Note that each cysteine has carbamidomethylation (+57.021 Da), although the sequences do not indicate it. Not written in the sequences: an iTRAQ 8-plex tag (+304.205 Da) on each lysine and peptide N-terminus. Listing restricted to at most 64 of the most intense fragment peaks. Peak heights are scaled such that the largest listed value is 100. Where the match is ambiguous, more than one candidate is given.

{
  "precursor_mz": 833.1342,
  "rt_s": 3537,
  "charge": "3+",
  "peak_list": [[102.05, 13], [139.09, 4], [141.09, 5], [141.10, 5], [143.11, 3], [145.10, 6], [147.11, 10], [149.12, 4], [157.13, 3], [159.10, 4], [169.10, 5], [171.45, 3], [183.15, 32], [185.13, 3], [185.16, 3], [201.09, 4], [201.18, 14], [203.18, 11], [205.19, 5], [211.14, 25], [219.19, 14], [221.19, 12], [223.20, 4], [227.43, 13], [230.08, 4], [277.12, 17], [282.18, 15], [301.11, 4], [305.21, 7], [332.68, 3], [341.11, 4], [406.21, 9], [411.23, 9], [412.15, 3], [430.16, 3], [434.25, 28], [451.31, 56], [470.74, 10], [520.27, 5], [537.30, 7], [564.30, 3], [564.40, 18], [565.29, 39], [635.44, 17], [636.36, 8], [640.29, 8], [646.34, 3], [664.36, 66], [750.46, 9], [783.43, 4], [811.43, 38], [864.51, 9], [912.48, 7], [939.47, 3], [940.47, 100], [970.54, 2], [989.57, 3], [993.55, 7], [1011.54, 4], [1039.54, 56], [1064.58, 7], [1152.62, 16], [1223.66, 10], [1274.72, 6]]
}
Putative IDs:
#1 EMVFEVLAPLAENDAIK | very strong
Molecular formula: C99[13C]14H185N25[15N]2O33S
Mass error: +1.9 ppm
Bonds covered: 15 of 16
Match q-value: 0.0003
Order not fixed by the main ion series: P9-L10
Annotated peaks:
b5 940.47
b3 664.36
y1 451.31
b6 1039.54
b2 565.29
b4 811.43
int(PL-CO) 183.15
b1 434.25
int(PL) 211.14
y2 564.40
int(FE) 277.12
y3 635.44
b7 1152.62
int(LAP) 282.18
immonium E 102.05
b8 1223.66
y4 750.46
y5 864.51
int(PLAEND) 640.29
a3 636.36
a5 912.48
y6 993.55
tag ion 305.21
y7 1064.58
a2 537.30
y9 1274.72
int(AP) 169.10
int(AP-CO) 141.10
a4 783.43
int(AE) 201.09
a6 1011.54
int(NDA) 301.11
int(LA-CO) 157.13
int(AEND) 430.16
int(LA) 185.13
b3-H2O 646.34

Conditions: Taxonomy: Capra hircus. The sample: strain: Anhui white goat; material: ovary; itraq mix: prepubertal and pubertal ovaries. The peptides come from proteins digested with trypsin. Data were collected on Q Exactive HF.